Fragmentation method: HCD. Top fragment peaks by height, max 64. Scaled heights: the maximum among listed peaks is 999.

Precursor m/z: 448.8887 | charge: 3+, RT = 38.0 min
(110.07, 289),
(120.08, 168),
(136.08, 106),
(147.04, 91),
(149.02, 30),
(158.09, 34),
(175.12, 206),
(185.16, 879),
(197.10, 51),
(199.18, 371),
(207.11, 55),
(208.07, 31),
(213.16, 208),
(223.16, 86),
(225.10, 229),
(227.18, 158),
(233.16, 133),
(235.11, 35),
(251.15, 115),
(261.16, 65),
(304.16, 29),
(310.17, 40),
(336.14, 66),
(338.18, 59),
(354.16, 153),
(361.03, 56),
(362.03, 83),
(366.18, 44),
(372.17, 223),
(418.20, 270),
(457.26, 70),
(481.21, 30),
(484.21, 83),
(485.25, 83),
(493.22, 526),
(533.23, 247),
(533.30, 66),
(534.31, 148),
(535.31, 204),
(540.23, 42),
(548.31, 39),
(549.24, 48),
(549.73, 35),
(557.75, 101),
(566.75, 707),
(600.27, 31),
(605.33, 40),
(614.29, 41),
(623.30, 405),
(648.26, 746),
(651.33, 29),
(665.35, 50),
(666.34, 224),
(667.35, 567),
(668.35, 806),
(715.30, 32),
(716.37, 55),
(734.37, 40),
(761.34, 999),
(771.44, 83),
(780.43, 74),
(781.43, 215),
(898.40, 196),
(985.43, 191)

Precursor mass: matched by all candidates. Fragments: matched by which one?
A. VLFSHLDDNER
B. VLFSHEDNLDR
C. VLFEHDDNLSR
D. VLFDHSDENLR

Candidate A, VLFSHLDDNER.

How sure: 99%
What each peak is:
110.07	immonium H
120.08	immonium F
158.09	y1-NH3
175.12	y1
185.16	a2
197.10	int. SH-CO
207.11	int. FS-CO
213.16	b2
223.16	int. HL-CO
225.10	int. SH
233.16	int. LF-CO
235.11	int. FS
251.15	int. HL
261.16	int. LF
304.16	y2
338.18	int. SHL
366.18	int. HLD
372.17	y6-H2O^2+
418.20	y3
481.21	int. HLDD
484.21	y8-H2O^2+
485.25	int. LFSH
493.22	y8^2+
533.23	y4
557.75	y9-H2O^2+
566.75	y9^2+
614.29	y10-H2O^2+
623.30	y10^2+
648.26	y5
761.34	y6
898.40	y7
985.43	y8